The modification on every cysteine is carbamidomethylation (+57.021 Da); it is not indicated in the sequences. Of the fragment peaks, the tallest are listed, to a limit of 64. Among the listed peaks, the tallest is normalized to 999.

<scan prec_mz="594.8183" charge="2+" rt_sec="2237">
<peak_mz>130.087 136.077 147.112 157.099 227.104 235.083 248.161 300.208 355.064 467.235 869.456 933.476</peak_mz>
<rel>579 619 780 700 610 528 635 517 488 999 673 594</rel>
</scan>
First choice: VGVPEM[+15.9949]AQITK
Match probability: 90%
Also possible: n/a
Mods: oxidation on M6
Chemical formula: C51H89N13O17S
Matched intensity: 63%
Taxon: Streptococcus pneumoniae
Order not fixed by the main ion series: V1-G2, P4-I9
Fragment matches:
m/z 130.09: y1-NH3
m/z 147.11: y1
m/z 157.10: b2
m/z 227.10: int PE
m/z 248.16: y2
m/z 467.24: y8++
m/z 933.48: y8

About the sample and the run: The sample originates from Streptococcus pneumoniae TIGR4. Cleaved with trypsin. Acquisition was done on Q Exactive HF.